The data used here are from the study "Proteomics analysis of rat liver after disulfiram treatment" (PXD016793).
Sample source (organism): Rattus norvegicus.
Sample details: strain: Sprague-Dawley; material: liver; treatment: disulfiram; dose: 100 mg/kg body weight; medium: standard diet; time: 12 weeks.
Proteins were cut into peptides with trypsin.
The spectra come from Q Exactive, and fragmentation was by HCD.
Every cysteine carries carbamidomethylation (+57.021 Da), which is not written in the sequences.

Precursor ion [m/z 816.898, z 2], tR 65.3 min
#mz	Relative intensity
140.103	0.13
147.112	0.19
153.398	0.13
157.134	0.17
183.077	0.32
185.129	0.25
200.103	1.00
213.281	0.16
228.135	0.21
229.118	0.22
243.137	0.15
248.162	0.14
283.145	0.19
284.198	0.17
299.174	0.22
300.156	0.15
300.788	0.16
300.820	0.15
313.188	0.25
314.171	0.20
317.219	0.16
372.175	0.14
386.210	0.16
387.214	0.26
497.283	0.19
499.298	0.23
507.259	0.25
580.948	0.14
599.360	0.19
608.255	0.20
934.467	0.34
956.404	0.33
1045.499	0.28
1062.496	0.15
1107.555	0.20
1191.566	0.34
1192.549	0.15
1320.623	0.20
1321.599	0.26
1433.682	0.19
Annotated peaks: y1 +K (147.112) | y2 +T (248.162) | y4 +QM (507.259) | y8 (934.467) | y10 +EQ (1191.566) | y11 +E (1320.623) | y12 +L (1433.682) | b2 +AQ (200.103) | b3 +L (313.188) | y9-NH3 (1045.499) | b2-NH3 (183.077) | int LEE (372.175)
Top candidate: AQLEEQGQELQMTK
Posterior probability: 0.99
PTMs: none; Matched intensity: 41%; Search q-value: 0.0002; Organism: Rattus norvegicus; Order not shown by the fragments: A1-Q2, E5-Q6, G7-L10, Q11-M12